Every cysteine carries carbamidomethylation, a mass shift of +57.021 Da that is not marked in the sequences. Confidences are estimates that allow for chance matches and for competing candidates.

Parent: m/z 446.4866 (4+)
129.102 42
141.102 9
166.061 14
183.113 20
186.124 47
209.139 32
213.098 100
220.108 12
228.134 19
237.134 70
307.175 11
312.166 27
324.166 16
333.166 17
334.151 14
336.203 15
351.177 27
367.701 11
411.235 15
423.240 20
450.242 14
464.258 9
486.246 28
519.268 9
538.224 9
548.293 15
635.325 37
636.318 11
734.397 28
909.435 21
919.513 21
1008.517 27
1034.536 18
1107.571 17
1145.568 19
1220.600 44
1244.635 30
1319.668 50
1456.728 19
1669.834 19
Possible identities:
1. LNVHVGEDGKVSHVVHG	0.99
Monoisotopic mass: 1781.9173 Da
Precursor error: +0.0 ppm
Bonds covered: 13 of 16
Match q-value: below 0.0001
Protein match: Proteinase inhibitor I78 (SMACR_03762, A0A8S8ZMD2)
Position in protein: 66-82
Protein's organism: Sordaria macrospora
Observed mass: 1781.917 Da
Stretches of unproven order: G6-E7, G9-K10, H16-G17
Identified fragments:
| m/z | ion |
|---|---|
| 186.124 | GK internal |
| 209.139 | VH-28 internal |
| 213.098 | y2 |
| 228.134 | b2 |
| 237.134 | VH internal |
| 307.175 | y9^3 |
| 312.166 | y3 |
| 324.166 | VSH internal |
| 336.203 | VHV internal |
| 351.177 | NVH internal |
| 367.701 | y7^2 |
| 411.235 | y4 |
| 450.242 | NVHV internal |
| 464.258 | b4 |
| 486.246 | y14^3 |
| 519.268 | y15^3 |
| 548.293 | y5 |
| 635.325 | y6 |
| 734.397 | y7 |
| 919.513 | y9 |
| 1034.536 | y10 |
| 1145.568 | y11-18 |
| 1220.600 | y12 |
| 1319.668 | y13 |
| 1456.728 | y14 |
| 1669.834 | y16 |

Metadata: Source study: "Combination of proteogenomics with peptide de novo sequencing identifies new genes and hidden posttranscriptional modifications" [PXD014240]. The sample material stems from Sordaria macrospora. The sample: strain: R19027 (wild type); genotype: wild type; genome: PRJNA391581; material: mycelium; time: 7 days; medium: BMM liquid medium; method: trypsin digestion, pH 8. Digestion was done with trypsin.